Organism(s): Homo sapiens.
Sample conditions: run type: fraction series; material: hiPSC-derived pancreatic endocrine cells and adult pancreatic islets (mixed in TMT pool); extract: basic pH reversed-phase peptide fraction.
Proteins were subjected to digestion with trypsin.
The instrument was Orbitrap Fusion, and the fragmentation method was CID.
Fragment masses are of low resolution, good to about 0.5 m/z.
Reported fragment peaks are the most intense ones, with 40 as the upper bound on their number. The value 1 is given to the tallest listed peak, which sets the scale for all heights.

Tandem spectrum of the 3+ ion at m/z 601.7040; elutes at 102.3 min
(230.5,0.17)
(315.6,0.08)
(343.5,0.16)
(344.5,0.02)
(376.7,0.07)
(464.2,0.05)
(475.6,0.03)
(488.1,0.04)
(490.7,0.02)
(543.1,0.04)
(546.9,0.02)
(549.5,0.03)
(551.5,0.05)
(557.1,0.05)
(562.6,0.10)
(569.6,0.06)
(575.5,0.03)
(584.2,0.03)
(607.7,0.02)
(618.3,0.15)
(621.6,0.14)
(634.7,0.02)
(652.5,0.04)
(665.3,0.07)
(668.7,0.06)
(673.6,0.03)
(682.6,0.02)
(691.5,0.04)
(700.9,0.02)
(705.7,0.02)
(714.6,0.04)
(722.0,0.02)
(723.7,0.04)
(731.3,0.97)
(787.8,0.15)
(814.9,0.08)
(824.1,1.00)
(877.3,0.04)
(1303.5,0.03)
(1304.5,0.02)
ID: (tmt)-LPEK(tmt)WESVK(tmt)
Assignment confidence: confident, 99%
Modified residues: a TMT 6/10/11-plex tag on the N-terminus, a TMT 6/10/11-plex tag on K4 and a TMT 6/10/11-plex tag on K9
Monoisotopic mass: 1802.0911 Da
Protein: Ribosomal L1 domain-containing protein 1 (RSL1D1, O76021)
Taxon: Homo sapiens
Measured neutral mass: 1802.090 Da
What each peak is:
- y8(2+), 731.3
- b1, 343.5
- y6(2+), 618.3
- b6(2+), 621.6
- y3, 562.6
- a1, 315.6
- b7(2+), 665.3
- b3, 569.6
- b4(2+), 464.2
- b5(2+), 557.1
- b3-H2O, 551.5
- y4, 691.5
- b8(2+), 714.6
- y8(3+), 488.1
- y2, 475.6
- y7(2+), 682.6
- b8-H2O(2+), 705.7